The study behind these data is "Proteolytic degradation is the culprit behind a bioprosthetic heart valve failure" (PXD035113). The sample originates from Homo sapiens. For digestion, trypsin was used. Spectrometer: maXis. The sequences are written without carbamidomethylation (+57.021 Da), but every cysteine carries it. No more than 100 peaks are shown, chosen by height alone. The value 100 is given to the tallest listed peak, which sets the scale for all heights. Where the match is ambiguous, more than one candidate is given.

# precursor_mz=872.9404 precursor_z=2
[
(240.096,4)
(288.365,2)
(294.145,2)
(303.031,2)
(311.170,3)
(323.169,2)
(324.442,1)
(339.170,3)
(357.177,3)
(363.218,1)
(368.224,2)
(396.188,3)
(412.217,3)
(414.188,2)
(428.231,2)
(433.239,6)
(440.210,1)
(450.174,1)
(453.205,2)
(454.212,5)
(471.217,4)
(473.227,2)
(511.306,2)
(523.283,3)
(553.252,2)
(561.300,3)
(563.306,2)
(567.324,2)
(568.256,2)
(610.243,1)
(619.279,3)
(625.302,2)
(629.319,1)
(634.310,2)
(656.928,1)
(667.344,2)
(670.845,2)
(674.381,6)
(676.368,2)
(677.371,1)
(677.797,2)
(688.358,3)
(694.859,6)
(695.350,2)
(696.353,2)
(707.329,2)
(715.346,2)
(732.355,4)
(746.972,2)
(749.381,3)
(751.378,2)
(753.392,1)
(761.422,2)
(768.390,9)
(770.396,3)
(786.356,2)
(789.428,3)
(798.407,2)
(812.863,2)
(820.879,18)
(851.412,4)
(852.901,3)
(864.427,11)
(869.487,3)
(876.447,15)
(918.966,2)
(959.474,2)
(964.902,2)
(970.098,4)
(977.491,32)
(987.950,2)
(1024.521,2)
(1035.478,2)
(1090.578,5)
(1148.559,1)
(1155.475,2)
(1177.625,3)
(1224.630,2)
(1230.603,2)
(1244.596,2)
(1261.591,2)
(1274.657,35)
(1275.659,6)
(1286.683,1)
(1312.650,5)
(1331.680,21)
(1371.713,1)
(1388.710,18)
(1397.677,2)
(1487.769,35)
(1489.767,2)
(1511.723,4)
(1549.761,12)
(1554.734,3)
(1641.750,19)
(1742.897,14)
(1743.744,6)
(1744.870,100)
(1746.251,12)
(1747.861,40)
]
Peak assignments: precursor 1744.870, y15 1487.769, y12 1274.657, y9 977.491, y13 1331.680, y14 1388.710, y8 876.447, precursor-17^2 864.427, b8 768.390, y6 674.381, y4 433.239, y12 13C 1275.659, y14^2 694.859, b13 1312.650, y10 1090.578, b9-18 851.412, b15 1511.723, b5 471.217, b2-18 240.096, b4-18 396.188, b3-18 339.170, y5 561.300, y11 1177.625, b3 357.177, int. VGGP 311.170, b8-17 751.378, b5-18 453.205, y9-18 959.474, y12-17^2 629.319
Interpretation: EQVGGPSLTSDLQAQSK, 99%
Modified residues: none
Elemental formula: C72H121N21O29
Bonds covered: 12 of 16
Protein's organism: Homo sapiens
Peptide ends: one end was not made by the enzyme
Order not fixed by the main ion series: E1-Q2, S10-D11, A14-Q15, S16-K17